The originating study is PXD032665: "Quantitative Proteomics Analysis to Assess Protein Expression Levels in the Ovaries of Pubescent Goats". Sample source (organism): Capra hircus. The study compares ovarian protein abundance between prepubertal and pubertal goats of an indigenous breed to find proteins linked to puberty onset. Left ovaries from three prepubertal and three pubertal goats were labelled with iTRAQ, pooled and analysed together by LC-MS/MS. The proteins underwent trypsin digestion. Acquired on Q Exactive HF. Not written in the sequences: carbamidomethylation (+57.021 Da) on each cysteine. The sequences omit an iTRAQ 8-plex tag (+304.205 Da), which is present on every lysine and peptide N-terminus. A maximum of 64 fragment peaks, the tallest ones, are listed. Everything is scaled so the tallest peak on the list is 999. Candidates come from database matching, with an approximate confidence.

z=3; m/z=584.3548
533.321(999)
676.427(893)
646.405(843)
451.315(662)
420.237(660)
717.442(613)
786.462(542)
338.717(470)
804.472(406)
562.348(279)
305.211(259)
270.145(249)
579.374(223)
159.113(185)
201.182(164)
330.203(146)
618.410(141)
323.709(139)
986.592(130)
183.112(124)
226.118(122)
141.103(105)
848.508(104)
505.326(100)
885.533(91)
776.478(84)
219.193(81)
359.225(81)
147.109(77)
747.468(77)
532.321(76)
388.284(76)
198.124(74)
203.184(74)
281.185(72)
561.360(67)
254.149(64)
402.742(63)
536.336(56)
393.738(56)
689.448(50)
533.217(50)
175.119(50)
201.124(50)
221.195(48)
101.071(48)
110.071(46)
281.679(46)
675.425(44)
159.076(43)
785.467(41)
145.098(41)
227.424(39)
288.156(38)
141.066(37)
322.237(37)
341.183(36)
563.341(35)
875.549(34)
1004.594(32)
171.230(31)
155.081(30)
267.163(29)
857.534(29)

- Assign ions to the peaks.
  101.071 imm(Q); 141.066 internal-AS-H2O; 159.076 internal-AS; 183.112 internal-VT-H2O; 198.124 internal-PQ-CO; 201.124 internal-VT; 226.118 internal-PQ; 270.145 internal-TAP; 281.679 y2-NH3^2+; 288.156 internal-SVT; 305.211 cleaved tag; 330.203 y3-NH3^2+; 338.717 y3^2+; 420.237 b1; 451.315 y1; 505.326 a2; 533.321 b2; 561.360 y2-H2O; 562.348 y2-NH3; 579.374 y2; 618.410 a3; 646.405 b3; 676.427 y3; 689.448 a4; 717.442 b4; 747.468 y4; 776.478 a5; 786.462 b5-H2O; 804.472 b5; 848.508 y5; 885.533 b6-H2O; 1004.594 b7

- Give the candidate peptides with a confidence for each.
  DLLASVTAPQK (0.99)

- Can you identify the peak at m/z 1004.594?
  m/z 1004.594 is assigned as b7, that is, the first 7 residues (DLLASVT), charge 1+.

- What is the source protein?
  Pigment epithelium-derived factor (SERPINF1, Q95121, Bos taurus), residues 122 to 132 (other genes whose proteins hold it: 3).

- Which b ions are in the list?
  b1, b2, b3, b4, b5 and b7.

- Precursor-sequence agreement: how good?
  The calculated m/z is 584.3556, so the error is -1.4 ppm.